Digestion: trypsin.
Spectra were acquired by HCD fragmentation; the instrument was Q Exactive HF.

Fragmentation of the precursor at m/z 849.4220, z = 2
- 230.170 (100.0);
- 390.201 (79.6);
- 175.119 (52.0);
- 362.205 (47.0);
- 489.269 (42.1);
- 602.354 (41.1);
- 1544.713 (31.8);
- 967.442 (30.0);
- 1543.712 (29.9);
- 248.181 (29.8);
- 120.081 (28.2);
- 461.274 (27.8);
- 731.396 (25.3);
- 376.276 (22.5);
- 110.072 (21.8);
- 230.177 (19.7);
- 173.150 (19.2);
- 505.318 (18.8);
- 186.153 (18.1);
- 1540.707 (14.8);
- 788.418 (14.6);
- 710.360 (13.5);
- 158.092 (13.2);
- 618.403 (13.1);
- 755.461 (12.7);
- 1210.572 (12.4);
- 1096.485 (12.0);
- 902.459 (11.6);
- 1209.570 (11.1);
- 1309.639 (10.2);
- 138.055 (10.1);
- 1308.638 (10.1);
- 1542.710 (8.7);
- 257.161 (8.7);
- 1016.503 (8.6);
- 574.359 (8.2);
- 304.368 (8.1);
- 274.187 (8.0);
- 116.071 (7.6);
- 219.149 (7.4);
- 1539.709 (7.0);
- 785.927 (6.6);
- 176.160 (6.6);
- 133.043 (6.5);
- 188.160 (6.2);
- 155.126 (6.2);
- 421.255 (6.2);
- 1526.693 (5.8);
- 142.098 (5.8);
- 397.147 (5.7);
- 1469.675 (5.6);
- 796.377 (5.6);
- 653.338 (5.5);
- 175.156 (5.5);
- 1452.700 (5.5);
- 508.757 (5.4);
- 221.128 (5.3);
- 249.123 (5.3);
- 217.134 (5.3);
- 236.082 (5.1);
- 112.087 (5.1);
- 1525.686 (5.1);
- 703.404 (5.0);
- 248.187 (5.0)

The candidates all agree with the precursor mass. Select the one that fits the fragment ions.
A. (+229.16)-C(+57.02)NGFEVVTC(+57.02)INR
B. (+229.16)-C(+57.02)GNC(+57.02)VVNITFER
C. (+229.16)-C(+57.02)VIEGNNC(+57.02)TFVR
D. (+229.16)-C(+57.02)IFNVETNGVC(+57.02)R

Option C, (+229.16)-C(+57.02)VIEGNNC(+57.02)TFVR. Matches among the b and y ions: 3 for A, 4 for B, 15 for C and 3 for D.

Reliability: almost certain, 99%
Ion assignments: y1 +R (175.119), y2 +V (274.187), y3 +F (421.255), y6 +NC(+57.02)T (796.377), y8 +GN (967.442), y9 +E (1096.485), y10 +I (1209.570), y11 +V (1308.638), b1 +(+229.16)-C(+57.02) (390.201), b2 +V (489.269), b3 +I (602.354), b4 +E (731.396), b5 +G (788.418), b6 +N (902.459), b7 +N (1016.503), y1-NH3 (158.092), y2-NH3 (257.161), a1 (362.205), a2 (461.274), a3 (574.359), a4 (703.404), int. TF-CO (221.128), int. TF (249.123), immonium R-NH3 (112.087), immonium F (120.081), immonium C(cam) (133.043), intact tag (230.170), y10 isotope (1210.572), y11 isotope (1309.639)